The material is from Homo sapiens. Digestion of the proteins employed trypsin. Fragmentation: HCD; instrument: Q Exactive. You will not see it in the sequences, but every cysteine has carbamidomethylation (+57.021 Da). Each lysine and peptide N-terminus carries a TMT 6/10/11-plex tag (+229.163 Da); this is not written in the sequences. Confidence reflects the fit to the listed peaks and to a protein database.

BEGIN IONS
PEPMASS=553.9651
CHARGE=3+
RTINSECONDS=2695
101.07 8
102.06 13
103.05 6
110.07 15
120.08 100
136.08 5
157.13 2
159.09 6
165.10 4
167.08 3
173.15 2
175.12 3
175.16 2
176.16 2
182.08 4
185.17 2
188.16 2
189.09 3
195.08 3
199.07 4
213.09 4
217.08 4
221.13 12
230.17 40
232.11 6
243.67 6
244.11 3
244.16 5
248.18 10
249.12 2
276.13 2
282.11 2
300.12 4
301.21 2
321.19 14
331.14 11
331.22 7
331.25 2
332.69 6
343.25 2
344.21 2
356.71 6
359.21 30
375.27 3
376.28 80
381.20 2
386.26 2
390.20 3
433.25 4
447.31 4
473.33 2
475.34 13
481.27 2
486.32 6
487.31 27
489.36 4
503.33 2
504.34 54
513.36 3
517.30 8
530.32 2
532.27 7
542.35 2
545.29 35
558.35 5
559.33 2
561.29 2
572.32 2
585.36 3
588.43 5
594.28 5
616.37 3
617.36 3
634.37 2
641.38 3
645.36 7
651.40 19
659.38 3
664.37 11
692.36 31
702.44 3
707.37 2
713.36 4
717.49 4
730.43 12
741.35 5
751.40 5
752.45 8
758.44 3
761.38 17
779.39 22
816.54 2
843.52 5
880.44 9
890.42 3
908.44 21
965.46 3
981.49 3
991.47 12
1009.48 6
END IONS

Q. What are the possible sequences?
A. EWFSETFQK, 0.99

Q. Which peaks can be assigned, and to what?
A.
376.28 → y1
504.34 → y2
651.40 → y3
752.45 → y4
359.21 → b1
545.29 → b2
692.36 → b3
779.39 → b4
908.44 → b5
1009.48 → b6
486.32 → y2-H2O
487.31 → y2-NH3
244.16 → y2-NH3++
761.38 → b4-H2O
890.42 → b5-H2O
991.47 → b6-H2O
331.22 → a1
517.30 → a2
664.37 → a3
751.40 → a4
880.44 → a5
981.49 → a6
189.09 → internal-SE-CO
199.07 → internal-SE-H2O
217.08 → internal-SE
221.13 → internal-TF-CO
249.12 → internal-TF
276.13 → internal-FQ
101.07 → imm. Q
102.06 → imm. E
120.08 → imm. F
159.09 → imm. W
230.17 → tag ion

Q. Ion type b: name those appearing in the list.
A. b1, b2, b3, b4, b5 and b6.

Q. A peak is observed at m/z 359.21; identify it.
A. m/z 359.21 is due to b1, that is, the first residue (E), charge 1+.

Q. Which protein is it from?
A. Apolipoprotein C-I (APOC1, P02654), residues 66 to 74.